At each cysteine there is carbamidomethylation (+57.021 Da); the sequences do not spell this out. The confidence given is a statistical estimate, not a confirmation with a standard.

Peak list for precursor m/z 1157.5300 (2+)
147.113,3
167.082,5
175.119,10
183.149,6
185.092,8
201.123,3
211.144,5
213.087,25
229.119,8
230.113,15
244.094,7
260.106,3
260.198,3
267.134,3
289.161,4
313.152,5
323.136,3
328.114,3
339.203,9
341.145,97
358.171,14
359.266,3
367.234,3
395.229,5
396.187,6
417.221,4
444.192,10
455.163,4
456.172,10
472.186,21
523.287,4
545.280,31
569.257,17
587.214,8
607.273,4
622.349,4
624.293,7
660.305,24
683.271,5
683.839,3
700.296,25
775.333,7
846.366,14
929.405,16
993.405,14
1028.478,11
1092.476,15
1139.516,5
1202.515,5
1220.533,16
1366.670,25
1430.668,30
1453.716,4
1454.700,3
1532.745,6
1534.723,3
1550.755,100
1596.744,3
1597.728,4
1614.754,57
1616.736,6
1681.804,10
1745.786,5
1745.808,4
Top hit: LDPDQMPSPIQVM(+15.99)ADDQQNR - secure, 99%
Modified residues: oxidation on M13
Chemical formula: C94H152N28O36S2
Calculated mass: 2313.0365 Da
Explained intensity: 78%
Bond coverage: 14 of 19
Observed mass: 2313.045 Da
Peak identities: 175.119: y1; 201.123: a2; 229.119: b2; 289.161: y2; 328.114: internal DPD; 339.203: internal PIQ; 341.145: internal PDQ; 395.229: internal PSPI; 417.221: y3; 444.192: internal QMPS; 456.172: internal DPDQ; 472.186: internal PDQM; 523.287: internal PSPIQ; 545.280: y4; 569.257: b5; 660.305: y5; 683.271: b6-NH3; 700.296: b6; 775.333: y6; 846.366: y7; 929.405: y8-CH4SO; 993.405: y8; 1028.478: y9-CH4SO; 1092.476: y9; 1202.515: y10-H2O; 1220.533: y10; 1366.670: y12-CH4SO; 1430.668: y12; 1550.755: y14-CH4SO; 1596.744: y14-H2O; 1597.728: y14-NH3; 1614.754: y14; 1681.804: y15-CH4SO; 1745.786: y15

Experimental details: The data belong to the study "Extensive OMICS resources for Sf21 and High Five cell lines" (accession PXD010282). Organisms in this study: Spodoptera frugiperda and Trichoplusia ni. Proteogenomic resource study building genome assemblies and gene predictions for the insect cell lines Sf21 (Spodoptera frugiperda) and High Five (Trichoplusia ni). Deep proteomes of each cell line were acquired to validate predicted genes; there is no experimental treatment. The proteins underwent trypsin digestion. The software merged each recognised isotope cluster into one peak at charge 1.